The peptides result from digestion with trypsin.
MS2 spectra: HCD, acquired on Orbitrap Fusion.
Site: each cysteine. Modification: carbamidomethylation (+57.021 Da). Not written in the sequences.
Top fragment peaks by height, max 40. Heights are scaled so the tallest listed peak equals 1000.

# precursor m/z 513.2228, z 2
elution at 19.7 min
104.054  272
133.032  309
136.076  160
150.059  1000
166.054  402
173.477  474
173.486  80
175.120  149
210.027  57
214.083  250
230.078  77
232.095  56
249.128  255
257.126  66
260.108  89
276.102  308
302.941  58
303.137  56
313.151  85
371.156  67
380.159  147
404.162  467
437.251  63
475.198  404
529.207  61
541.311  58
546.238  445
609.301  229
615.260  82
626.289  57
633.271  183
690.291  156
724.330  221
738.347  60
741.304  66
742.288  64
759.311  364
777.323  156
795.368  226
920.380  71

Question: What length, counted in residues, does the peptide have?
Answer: Length: 10 residues.

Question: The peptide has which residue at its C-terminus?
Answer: Residue: methionine (M).

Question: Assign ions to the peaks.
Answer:
ion	m/z
y1 +M	150.059
y2 +V	249.128
b2 +M[Oxidation]Q	276.102
b3 +Q	404.162
b4 +A	475.198
b5 +A	546.238
b6 +S	633.271
b7 +G	690.291
b8 +S	777.323
b5-NH3	529.207
b6-H2O	615.260
b7-CH4SO	626.289
b8-H2O	759.311
internal SGS-H2O	214.083
internal SGS	232.095
internal QQ	257.126
M immonium	104.054

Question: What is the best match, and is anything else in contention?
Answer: M[Oxidation]QQAASGSVM
ID confidence: 0.99

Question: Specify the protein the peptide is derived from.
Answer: sulfate adenylyltransferase (sat, Q72CI8), residues 418 to 427.

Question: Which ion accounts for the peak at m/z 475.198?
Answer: m/z 475.198 represents b4, namely the first 4 residues (MQQA), charge 1+.

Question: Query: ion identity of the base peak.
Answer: m/z: 150.059 | Ion: y1 | Description: the last residue (M), charge 1+